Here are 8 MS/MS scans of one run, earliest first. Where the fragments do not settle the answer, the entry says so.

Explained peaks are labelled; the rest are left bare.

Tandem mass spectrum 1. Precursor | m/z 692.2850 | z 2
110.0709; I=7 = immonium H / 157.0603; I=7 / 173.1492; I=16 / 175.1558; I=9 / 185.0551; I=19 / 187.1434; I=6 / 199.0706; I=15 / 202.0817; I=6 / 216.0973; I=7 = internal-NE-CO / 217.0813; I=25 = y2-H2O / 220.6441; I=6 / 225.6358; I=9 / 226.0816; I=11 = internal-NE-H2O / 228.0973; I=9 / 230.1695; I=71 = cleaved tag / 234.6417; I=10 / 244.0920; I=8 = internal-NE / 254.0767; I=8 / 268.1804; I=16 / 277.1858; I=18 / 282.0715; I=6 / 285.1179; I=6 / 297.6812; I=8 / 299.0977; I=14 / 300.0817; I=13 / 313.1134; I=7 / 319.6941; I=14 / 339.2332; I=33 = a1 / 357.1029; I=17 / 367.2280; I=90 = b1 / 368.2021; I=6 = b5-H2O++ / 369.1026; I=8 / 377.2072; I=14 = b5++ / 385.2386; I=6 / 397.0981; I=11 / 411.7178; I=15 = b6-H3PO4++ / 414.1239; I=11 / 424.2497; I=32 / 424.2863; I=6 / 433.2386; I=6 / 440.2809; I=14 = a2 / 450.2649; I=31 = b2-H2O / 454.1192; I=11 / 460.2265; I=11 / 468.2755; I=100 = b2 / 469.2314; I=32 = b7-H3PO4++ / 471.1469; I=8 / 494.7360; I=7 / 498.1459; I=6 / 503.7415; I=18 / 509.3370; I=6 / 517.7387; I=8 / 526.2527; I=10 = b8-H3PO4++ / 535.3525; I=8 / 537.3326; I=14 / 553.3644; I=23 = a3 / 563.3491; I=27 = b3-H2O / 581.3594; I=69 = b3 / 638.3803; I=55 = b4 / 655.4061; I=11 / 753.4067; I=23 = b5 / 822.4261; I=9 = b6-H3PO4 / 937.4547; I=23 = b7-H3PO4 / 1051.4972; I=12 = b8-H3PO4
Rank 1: (tmt)-HTLGDS(ph)DNES
Probability correct: 99%
Modified residues: a TMT 6/10/11-plex tag on the N-terminus and phosphorylation on S6

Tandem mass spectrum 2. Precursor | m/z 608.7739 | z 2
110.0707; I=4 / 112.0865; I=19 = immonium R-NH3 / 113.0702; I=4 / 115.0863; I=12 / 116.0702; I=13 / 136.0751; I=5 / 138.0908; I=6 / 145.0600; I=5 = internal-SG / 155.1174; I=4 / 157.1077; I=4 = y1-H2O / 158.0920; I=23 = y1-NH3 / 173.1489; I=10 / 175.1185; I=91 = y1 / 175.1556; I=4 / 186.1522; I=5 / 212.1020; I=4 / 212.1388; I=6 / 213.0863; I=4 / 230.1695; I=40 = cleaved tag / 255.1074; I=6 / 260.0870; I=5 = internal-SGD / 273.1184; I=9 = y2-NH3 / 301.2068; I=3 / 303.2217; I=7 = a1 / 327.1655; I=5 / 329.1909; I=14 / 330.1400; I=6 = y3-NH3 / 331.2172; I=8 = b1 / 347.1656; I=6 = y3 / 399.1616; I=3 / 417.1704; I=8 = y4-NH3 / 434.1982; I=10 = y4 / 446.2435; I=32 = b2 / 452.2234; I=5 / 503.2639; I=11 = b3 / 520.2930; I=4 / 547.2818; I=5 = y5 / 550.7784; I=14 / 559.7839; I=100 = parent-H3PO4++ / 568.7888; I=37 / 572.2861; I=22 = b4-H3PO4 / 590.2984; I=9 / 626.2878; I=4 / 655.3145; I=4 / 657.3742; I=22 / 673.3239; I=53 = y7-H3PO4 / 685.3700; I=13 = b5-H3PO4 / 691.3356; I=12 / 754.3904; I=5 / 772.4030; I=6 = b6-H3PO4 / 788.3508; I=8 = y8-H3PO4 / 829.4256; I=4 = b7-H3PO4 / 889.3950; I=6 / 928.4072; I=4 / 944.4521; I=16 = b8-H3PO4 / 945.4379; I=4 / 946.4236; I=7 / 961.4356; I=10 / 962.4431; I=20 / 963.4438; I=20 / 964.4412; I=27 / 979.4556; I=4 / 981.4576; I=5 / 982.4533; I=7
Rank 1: (tmt)-TDGS(ph)ISGDR
Probability correct: 99%
Modified residues: a TMT 6/10/11-plex tag on the N-terminus and phosphorylation on S4

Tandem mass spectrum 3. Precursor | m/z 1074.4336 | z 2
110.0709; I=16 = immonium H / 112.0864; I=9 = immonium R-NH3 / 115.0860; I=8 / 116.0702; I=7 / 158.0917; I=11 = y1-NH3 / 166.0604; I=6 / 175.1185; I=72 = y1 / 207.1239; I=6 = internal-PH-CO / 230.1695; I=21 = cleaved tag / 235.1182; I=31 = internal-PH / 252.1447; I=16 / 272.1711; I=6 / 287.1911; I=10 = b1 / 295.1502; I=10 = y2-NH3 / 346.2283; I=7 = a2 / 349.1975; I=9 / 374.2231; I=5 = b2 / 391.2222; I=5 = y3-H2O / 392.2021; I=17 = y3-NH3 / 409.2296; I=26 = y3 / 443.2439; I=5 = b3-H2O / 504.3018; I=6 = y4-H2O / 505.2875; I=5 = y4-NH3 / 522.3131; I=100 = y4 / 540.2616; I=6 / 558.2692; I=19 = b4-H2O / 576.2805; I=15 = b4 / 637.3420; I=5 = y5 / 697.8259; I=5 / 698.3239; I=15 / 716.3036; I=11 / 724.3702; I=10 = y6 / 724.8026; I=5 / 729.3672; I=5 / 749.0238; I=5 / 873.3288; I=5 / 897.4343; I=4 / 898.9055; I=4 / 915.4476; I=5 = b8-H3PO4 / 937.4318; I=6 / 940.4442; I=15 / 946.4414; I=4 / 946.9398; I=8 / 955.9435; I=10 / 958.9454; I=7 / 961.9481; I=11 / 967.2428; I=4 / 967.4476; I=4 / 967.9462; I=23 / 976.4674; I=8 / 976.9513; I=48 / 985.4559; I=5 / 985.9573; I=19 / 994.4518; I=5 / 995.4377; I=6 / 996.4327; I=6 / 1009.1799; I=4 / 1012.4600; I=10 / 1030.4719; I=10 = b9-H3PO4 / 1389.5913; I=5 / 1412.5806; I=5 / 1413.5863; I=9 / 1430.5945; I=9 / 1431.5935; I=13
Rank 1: (tmt)-GSSDGRGS(ph)DS(ph)ESDLPHR
Probability correct: 65%
Alternatives: (tmt)-GSSDGRGS(ph)DSES(ph)DLPHR, probability 10%; (tmt)-GSS(ph)DGRGSDS(ph)ESDLPHR, probability 10%; (tmt)-GSS(ph)DGRGS(ph)DSESDLPHR, probability 5%
Same sequence; the site is what is uncertain.

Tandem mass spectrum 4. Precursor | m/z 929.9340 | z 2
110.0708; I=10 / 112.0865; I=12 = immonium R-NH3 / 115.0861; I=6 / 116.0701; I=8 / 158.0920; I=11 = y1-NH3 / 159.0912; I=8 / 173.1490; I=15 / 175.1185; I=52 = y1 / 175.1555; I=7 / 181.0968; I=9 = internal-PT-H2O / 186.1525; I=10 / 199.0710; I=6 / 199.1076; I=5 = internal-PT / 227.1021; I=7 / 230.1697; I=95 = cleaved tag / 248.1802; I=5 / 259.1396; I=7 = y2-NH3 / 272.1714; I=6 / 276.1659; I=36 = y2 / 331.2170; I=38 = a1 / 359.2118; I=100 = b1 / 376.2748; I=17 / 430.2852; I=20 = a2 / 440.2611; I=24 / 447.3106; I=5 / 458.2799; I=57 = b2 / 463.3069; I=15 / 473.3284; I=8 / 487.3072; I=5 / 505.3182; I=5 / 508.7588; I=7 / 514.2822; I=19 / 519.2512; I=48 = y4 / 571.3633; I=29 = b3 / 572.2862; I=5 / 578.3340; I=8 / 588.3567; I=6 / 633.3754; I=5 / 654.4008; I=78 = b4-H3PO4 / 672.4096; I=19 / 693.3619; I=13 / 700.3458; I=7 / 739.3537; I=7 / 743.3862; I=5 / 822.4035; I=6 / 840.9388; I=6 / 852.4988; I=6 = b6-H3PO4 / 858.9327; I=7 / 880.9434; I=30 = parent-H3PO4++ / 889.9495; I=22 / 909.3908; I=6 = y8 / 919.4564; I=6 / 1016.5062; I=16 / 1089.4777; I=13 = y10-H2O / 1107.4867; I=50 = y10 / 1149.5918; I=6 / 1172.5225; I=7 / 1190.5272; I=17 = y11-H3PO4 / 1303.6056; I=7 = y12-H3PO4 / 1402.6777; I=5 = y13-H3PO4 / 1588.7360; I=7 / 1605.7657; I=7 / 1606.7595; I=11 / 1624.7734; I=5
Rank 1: (tmt)-EVLT(ph)PTSTSDNETR
Probability correct: 75%
Alternatives: (tmt)-EVLTPT(ph)STSDNETR, probability 20%
Same sequence; the site is what is uncertain.

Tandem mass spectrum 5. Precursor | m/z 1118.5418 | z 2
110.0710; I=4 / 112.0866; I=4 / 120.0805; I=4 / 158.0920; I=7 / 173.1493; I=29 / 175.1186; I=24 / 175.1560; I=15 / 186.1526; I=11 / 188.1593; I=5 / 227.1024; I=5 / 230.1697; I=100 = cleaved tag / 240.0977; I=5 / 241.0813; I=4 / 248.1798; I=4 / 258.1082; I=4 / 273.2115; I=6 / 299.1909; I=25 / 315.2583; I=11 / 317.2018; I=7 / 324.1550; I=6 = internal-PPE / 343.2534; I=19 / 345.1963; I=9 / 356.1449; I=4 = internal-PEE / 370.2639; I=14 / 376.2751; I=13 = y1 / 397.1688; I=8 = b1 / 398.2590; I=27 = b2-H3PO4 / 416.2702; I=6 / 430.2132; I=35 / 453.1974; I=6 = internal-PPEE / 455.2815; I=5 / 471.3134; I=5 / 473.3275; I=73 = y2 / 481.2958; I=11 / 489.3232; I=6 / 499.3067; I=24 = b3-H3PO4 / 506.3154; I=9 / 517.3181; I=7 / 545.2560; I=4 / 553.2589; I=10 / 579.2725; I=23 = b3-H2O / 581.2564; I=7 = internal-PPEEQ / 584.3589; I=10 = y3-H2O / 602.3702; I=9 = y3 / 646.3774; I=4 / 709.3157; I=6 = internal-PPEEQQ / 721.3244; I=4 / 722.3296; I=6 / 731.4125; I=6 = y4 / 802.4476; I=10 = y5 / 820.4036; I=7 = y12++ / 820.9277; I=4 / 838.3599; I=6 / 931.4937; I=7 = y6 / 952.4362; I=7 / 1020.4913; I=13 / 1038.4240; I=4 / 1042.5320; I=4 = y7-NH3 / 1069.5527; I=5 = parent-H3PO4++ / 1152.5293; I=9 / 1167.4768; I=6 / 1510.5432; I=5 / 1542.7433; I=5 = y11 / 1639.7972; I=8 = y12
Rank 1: (tmt)-S(ph)VTPPEEQQEAEEPK(tmt)
Probability correct: 75%
Alternatives: (tmt)-SVT(ph)PPEEQQEAEEPK(tmt), probability 20%
Same sequence; the site is what is uncertain.

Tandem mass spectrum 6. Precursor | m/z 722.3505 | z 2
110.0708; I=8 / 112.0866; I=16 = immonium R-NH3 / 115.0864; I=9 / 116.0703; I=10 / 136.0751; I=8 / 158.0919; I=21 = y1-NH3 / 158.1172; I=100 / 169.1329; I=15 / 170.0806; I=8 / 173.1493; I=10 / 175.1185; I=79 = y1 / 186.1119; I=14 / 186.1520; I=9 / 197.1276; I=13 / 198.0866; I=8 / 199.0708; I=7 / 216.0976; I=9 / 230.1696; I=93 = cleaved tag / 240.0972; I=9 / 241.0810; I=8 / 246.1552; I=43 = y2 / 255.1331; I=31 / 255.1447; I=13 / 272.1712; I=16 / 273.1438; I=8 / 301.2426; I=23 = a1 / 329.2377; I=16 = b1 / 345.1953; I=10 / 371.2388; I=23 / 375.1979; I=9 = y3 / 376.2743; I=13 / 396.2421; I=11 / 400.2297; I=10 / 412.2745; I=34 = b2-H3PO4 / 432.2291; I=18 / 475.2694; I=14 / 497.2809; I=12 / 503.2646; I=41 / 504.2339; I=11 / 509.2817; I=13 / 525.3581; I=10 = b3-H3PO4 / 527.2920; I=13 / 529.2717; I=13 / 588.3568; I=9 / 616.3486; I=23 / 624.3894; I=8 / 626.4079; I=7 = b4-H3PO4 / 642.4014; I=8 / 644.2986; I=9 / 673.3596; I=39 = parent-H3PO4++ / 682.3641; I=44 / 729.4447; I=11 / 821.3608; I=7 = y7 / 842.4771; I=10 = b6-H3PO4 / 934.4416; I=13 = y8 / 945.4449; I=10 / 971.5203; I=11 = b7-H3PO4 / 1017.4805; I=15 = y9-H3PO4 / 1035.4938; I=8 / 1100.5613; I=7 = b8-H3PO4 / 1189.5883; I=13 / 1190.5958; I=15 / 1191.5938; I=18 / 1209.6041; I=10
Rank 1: (tmt)-VT(ph)LTSEEEAR
Probability correct: 99%
Modified residues: a TMT 6/10/11-plex tag on the N-terminus and phosphorylation on T2

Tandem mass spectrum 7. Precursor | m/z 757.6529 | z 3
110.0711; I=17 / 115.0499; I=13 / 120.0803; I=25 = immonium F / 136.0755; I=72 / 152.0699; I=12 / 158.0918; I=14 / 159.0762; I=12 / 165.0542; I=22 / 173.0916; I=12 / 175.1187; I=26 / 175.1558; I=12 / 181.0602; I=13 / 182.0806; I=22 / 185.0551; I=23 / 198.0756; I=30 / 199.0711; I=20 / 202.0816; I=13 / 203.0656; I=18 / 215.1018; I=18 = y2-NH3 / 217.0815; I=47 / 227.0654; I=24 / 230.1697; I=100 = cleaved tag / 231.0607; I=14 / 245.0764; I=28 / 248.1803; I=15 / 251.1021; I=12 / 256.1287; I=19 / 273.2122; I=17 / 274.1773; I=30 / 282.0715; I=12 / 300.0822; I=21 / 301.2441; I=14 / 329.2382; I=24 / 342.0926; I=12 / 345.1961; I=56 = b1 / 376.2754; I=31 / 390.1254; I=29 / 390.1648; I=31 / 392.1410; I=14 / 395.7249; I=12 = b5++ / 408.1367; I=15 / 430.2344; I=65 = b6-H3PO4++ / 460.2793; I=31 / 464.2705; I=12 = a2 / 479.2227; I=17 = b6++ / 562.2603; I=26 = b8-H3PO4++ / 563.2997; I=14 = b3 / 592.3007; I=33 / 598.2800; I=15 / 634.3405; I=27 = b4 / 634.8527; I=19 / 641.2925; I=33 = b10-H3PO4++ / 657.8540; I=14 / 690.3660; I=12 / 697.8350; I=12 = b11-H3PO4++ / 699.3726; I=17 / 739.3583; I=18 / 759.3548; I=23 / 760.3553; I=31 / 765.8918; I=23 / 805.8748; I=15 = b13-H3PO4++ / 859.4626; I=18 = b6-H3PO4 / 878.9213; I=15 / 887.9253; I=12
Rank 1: (tmt)-DFAARS(ph)PS(ph)ASITDEDSNV
Probability correct: 80%
Alternatives: (tmt)-DFAARS(ph)PSAS(ph)ITDEDSNV, probability 15%
Same sequence; the site is what is uncertain.

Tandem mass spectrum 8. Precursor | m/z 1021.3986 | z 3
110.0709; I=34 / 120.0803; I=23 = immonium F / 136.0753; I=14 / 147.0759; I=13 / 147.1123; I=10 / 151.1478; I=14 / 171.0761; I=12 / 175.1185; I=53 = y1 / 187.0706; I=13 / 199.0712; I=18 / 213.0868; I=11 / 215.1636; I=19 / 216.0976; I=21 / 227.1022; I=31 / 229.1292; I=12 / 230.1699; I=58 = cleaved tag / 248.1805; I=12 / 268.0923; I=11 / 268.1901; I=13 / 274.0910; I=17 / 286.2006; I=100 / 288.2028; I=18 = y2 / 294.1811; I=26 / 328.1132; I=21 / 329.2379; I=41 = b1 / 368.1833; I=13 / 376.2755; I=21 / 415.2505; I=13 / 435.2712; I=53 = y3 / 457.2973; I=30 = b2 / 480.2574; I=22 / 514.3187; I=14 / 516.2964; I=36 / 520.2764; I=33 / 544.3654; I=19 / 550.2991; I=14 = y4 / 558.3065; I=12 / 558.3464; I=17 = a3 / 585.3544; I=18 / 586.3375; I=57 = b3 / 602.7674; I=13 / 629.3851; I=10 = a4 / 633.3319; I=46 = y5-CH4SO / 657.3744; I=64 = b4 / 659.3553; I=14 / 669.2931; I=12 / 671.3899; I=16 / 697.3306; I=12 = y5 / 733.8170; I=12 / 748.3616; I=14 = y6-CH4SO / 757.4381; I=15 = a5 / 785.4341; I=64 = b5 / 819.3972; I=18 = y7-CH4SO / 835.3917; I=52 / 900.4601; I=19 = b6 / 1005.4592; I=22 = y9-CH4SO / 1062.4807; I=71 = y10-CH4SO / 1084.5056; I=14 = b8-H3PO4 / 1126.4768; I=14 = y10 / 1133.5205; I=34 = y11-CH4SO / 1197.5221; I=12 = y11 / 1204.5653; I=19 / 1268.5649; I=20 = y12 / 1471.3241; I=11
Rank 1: (tmt)-VQEAQDS(ph)DSDS(ph)EGGAAGGEADM(ox)DFLR
Probability correct: 55%
Alternatives: (tmt)-VQEAQDS(ph)DS(ph)DSEGGAAGGEADM(ox)DFLR, probability 35%; (tmt)-VQEAQDSDS(ph)DS(ph)EGGAAGGEADM(ox)DFLR, probability 10%
Same sequence; the site is what is uncertain.

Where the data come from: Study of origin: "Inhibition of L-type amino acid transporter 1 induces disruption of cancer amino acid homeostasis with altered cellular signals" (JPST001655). The sample is from Homo sapiens. Tryptic phosphopeptides enriched by Fe(III)-IMAC, TMT 10-plex labeled, mixed, high pH C18 fractionated; nano LC-MS/MS on Q Exactive, MS2-based TMT quantitation. For digestion, trypsin was used. MS instrument: Q Exactive.